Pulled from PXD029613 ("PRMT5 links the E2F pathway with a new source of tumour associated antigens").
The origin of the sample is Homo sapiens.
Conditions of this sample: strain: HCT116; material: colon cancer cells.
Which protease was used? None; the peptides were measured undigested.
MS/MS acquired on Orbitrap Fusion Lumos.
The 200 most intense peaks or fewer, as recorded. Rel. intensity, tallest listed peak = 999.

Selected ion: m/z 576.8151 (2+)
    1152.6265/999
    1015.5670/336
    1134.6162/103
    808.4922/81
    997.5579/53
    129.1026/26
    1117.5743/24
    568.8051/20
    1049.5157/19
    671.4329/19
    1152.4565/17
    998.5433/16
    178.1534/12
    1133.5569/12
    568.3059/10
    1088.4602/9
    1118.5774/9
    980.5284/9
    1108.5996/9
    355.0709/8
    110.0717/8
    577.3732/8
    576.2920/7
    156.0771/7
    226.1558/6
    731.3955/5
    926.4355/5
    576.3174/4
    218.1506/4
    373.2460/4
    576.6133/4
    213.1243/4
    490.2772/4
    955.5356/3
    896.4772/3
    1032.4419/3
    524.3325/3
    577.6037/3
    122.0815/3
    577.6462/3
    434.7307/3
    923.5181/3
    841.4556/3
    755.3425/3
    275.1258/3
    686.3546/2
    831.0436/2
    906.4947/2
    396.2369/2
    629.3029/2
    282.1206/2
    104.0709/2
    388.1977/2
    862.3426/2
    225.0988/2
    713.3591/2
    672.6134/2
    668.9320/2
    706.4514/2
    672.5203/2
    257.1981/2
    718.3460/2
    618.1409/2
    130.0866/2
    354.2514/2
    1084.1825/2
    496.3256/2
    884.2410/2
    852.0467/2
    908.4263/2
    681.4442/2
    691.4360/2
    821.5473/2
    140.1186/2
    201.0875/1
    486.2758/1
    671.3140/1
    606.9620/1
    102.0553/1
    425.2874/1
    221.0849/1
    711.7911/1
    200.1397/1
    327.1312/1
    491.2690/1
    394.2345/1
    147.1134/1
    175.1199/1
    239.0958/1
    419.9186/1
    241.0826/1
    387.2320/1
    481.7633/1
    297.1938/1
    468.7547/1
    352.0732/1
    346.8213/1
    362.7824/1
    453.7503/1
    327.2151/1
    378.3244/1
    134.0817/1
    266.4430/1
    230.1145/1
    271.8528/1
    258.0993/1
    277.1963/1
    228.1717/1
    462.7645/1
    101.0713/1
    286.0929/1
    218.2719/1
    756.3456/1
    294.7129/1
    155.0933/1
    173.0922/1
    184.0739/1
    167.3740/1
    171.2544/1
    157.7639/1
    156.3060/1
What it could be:
1. QTDQRVLRH [0.90]
Modified residues: none | Chemical formula: C47H81N19O15 | Calculated mass: 1151.6160 Da | Precursor error: -0.3 ppm | Matched intensity: 60% | Cleavages seen: 5 of 8 | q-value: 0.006
Peaks accounted for:
* 156.0771 = y1
* 524.3325 = y4
* 808.4922 = y6
* 923.5181 = y7
* 230.1145 = b2
* 629.3029 = b5
* 841.4556 = b7
* 997.5579 = b8
* 396.2369 = y6-NH3²⁺
* 906.4947 = y7-NH3
* 453.7503 = y7-NH3²⁺
* 327.1312 = b3-H2O
* 980.5284 = b8-NH3
* 490.2772 = b8-H2O²⁺
* 101.0713 = a1
* 568.3059 = p-NH3²⁺
* 1152.6265 = p
* 110.0717 = imm H